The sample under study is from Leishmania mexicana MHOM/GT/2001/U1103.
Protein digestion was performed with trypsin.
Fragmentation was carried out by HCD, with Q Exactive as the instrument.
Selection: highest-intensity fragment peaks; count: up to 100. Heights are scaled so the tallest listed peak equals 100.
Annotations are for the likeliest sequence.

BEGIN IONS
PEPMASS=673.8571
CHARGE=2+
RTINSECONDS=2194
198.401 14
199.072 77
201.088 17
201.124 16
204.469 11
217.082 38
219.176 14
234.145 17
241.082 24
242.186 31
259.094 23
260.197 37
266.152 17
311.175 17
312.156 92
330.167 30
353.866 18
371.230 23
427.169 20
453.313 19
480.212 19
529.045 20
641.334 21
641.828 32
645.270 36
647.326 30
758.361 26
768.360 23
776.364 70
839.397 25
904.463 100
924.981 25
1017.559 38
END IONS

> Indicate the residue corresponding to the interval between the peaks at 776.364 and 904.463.
Gap 128.099: lysine (K), residue mass 128.095.

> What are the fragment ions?
199.072 → b2-H2O
201.124 → internal-SL
217.082 → b2
241.082 → internal-EE-H2O
242.186 → y2-H2O
259.094 → internal-EE
260.197 → y2
312.156 → b3-H2O
330.167 → b3
371.230 → y3-H2O
647.326 → y5
758.361 → y6-H2O
776.364 → y6
904.463 → y7

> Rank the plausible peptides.
ESLLKEEEELK
Conf.: 0.99

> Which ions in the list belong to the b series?
b2 and b3.

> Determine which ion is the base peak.
For m/z 904.463, the assignment is y7: the last 7 residues (KEEEELK), charge 1+.

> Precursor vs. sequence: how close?
The deviation from the calculated m/z of 673.8561 is +1.5 ppm.